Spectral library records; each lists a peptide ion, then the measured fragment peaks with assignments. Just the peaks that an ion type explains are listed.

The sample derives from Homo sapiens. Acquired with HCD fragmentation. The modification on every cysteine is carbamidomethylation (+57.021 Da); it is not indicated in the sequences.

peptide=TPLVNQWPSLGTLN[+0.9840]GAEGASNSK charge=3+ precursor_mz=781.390
-----
159.091 <38> "immonium W"
183.149 <8> "internal PL-CO"
185.092 <8> "internal PS"
211.143 <16> "internal PL"
243.108 <16> "internal NQ"
312.190 <8> "b3"
348.186 <10> "y3"
411.259 <9> "b4"
435.220 <27> "y4"
506.257 <8> "y5"
563.277 <61> "y6"
653.363 <32> "b6"
674.305 <9> "y7-H2O"
692.316 <48> "y7"
763.354 <26> "y8"
820.377 <94> "y9"
822.413 <19> "b7-NH3"
839.440 <59> "b7"
935.405 <100> "y10"
1005.515 <22> "b9-H2O"
1023.523 <9> "b9"
1048.491 <23> "y11"
1136.612 <10> "b10"
1188.546 <16> "y13-H2O"
1206.557 <21> "y13"
1276.665 <19> "b12-H2O"
-----
Match probability: 99%

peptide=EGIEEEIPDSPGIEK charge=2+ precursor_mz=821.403
-----
129.103 <5> "y1-H2O"
147.114 <3> "y1"
187.073 <10> "b2"
241.084 <10> "internal EE-H2O"
243.136 <2> "internal IE"
259.094 <15> "internal EE"
276.156 <2> "y2"
282.146 <4> "b3-H2O"
300.159 <5> "b3"
370.125 <5> "internal EEE-H2O"
388.138 <13> "internal EEE"
411.188 <4> "b4-H2O"
429.201 <4> "b4"
540.237 <6> "b5-H2O"
543.319 <27> "y5"
558.248 <3> "b5"
630.352 <18> "y6"
669.279 <5> "b6-H2O"
687.289 <14> "b6"
842.431 <100> "y8"
955.516 <14> "y9"
1084.558 <12> "y10"
1342.651 <6> "y12"
-----
Match probability: 99%

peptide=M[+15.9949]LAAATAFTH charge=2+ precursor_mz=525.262
-----
110.073 <15> "immonium H"
120.082 <21> "immonium F"
156.078 <62> "y1"
173.093 <7> "internal AT"
197.130 <42> "b2-CH4SO"
233.133 <100> "a2"
257.125 <41> "y2"
261.128 <52> "b2"
268.167 <18> "b3-CH4SO"
332.166 <48> "b3"
404.195 <20> "y3"
475.235 <15> "y4"
493.265 <16> "precursor-CH4SO^2+"
576.277 <16> "y5"
647.318 <26> "y6"
718.356 <40> "y7"
789.394 <41> "y8"
-----
Match probability: 99%